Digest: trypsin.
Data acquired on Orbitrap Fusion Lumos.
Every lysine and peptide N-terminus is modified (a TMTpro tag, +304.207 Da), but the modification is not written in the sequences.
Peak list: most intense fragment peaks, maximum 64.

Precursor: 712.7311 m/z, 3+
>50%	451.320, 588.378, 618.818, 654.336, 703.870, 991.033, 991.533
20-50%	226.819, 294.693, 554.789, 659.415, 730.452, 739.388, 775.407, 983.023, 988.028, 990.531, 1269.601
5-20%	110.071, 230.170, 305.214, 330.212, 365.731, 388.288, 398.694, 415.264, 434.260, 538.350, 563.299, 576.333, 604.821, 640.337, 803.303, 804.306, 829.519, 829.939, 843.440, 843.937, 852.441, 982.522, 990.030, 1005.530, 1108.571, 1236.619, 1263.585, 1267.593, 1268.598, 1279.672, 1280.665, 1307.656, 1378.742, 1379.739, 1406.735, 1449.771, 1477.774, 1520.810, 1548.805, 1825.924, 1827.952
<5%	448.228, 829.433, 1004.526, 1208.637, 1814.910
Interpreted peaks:
110.071: imm(H)
294.693: y(2)(2+)
305.214: intact tag
330.212: y(3)(2+)
365.731: y(4)(2+)
415.264: y(5)(2+)
434.260: b(1)
451.320: y(1)
554.789: b(7)(2+)
588.378: y(2)
618.818: b(8)(2+)
654.336: b(9)(2+)
659.415: y(3)
703.870: b(10)(2+)
730.452: y(4)
739.388: b(11)(2+)
829.519: y(5)
843.440: b(13)(2+)
843.937: b(13)(2+) M+1
1108.571: b(7)
1208.637: a(8)
1236.619: b(8)
1279.672: a(9)
1280.665: a(9) M+1
1307.656: b(9)
1378.742: a(10)
1379.739: a(10) M+1
1406.735: b(10)
1449.771: a(11)
1477.774: b(11)
1520.810: a(12)
1548.805: b(12)
Likeliest peptide: ERGEGFQQAVAAHK, probability 99%
Mods: only the fixed ones
Formula: C81[13C]14H152N24[15N]4O27
Theoretical neutral mass: 2135.1733 Da
Intensity explained: 58%
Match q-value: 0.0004